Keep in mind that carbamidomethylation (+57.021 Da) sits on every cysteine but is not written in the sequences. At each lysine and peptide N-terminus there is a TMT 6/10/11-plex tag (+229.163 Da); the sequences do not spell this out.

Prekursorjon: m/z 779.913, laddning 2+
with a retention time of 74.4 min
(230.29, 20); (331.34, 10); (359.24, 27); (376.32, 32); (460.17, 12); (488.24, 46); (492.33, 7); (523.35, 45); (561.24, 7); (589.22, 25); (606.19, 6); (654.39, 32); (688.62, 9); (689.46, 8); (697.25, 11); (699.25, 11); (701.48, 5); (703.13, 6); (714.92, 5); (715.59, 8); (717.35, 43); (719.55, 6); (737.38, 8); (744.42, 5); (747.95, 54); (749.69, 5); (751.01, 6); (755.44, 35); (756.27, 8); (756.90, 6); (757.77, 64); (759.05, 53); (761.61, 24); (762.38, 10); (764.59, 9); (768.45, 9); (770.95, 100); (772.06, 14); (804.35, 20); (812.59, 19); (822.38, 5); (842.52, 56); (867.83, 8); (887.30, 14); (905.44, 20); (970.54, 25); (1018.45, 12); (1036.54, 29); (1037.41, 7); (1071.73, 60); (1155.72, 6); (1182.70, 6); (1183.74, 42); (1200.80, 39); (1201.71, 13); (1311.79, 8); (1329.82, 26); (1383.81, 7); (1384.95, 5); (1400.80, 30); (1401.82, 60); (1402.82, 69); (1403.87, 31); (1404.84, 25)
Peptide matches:
#1 EETQSTMFK [secure]
Mods: only the fixed ones
Formula: C62[13C]8H113N13[15N]2O22S
Matched intensity: 50%
Cleavages seen: 8 of 8
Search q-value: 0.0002
Organism: Paratrimastix pyriformis
Order not shown by the fragments: none
Fragment annotation:
331.34  a1
359.24  b1
376.32  y1
460.17  a2
488.24  b2
523.35  y2
561.24  a3
589.22  b3
654.39  y3
717.35  b4
737.38  y4-H2O
755.44  y4
756.27  y4 13C
770.95  parent-H2O 2+
804.35  b5
842.52  y5
905.44  b6
970.54  y6
1018.45  b7-H2O
1036.54  b7
1037.41  b7 13C
1071.73  y7
1182.70  y8-H2O
1200.80  y8
1201.71  y8 13C

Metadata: Derived from Paratrimastix pyriformis. The peptides come from proteins digested with trypsin. Acquired on Orbitrap Fusion with CID. Low-resolution MS/MS; allow 0.5 m/z on fragment masses.